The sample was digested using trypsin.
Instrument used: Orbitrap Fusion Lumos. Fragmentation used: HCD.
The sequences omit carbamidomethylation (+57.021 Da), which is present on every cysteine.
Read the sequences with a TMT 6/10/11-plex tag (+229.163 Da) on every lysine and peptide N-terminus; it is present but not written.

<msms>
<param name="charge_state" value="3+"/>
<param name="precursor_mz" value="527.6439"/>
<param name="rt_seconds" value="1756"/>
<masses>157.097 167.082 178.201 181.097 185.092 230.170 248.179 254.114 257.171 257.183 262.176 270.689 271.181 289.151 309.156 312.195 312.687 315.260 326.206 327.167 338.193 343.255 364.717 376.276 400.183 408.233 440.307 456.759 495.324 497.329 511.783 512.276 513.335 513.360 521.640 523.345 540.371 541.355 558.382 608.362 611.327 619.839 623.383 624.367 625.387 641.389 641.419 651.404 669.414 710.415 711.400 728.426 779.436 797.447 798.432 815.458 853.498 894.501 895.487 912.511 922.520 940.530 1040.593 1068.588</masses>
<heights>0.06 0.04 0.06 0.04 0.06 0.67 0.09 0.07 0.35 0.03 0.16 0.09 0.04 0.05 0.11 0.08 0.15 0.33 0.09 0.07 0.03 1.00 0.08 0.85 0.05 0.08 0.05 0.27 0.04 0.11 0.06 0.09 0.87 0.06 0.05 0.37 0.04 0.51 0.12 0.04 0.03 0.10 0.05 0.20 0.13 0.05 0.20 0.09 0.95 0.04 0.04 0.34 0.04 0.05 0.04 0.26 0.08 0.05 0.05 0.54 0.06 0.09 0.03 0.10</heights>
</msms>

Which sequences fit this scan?
IPTQPSSQHK (very high, 99%)

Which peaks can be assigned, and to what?
376.276 = y1, 513.335 = y2, 257.171 = y2(2+), 641.389 = y3, 728.426 = y4, 364.717 = y4(2+), 815.458 = y5, 408.233 = y5(2+), 912.511 = y6, 456.759 = y6(2+), 619.839 = y9(2+), 343.255 = b1, 440.307 = b2, 541.355 = b3, 669.414 = b4, 853.498 = b6, 940.530 = b7, 1068.588 = b8, 495.324 = y2-H2O, 623.383 = y3-H2O, 624.367 = y3-NH3, 312.687 = y3-NH3(2+), 710.415 = y4-H2O, 711.400 = y4-NH3, 797.447 = y5-H2O, 798.432 = y5-NH3, 894.501 = y6-H2O, 895.487 = y6-NH3, 511.783 = y7-H2O(2+), 512.276 = y7-NH3(2+), 611.327 = y9-NH3(2+), 523.345 = b3-H2O, 651.404 = b4-H2O, 922.520 = b7-H2O, 315.260 = a1, 513.360 = a3, 641.419 = a4, 1040.593 = a8, 521.640 = p-H2O(3+), 157.097 = internal-PS-CO, 167.082 = internal-PS-H2O, 185.092 = internal-PS, 309.156 = internal-PTQ-H2O, 327.167 = internal-PTQ, 400.183 = internal-QPSS, 230.170 = intact tag

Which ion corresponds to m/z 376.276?
The annotation at m/z 376.276 is y1, which stands for the last residue (K), charge 1+.

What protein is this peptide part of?
Golgi reassembly-stacking protein 1 (Gorasp1, Q91X51), residues 201 to 210.